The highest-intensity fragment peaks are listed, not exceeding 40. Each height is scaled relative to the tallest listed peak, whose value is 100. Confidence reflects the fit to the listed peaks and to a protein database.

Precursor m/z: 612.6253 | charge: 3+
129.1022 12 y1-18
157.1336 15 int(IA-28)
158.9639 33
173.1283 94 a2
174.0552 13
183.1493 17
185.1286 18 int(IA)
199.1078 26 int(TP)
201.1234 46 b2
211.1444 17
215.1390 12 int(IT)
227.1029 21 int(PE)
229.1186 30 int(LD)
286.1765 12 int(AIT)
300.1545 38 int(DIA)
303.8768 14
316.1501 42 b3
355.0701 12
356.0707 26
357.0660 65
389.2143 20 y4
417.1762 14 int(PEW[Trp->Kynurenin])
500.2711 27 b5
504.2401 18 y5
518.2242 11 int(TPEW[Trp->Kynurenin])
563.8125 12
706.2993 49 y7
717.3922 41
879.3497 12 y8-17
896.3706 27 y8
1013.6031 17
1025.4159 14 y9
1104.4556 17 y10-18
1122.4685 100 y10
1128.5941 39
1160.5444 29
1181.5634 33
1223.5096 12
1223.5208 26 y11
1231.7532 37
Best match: SLDIAITPEW[Trp->Kynurenin]SDDGNAK
Estimated confidence: probable, 90%
Intensity explained: 63%
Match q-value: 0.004
Protein match: Uncharacterized protein (NVIE_014350, A0A060HQ49)
Residues: 49-65
Protein's organism: Nitrososphaera viennensis
Precursor neutral mass: 1834.854 Da

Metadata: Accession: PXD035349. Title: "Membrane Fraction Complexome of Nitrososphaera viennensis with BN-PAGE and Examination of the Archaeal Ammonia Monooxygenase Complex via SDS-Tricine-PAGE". The sample was taken from Nitrososphaera viennensis EN76. Sample conditions: strain: EN76; material: membrane fraction; medium: freshwater medium with ammonium chloride and pyruvate; setting: continuous bioreactor culture; extract: n-dodecyl-beta-D-maltoside solubilised membrane proteins, gel bands. Digested with trypsin. The instrument in this experiment was Q Exactive HF. Where isotope peaks gave a fragment's charge, it was converted to its singly charged m/z.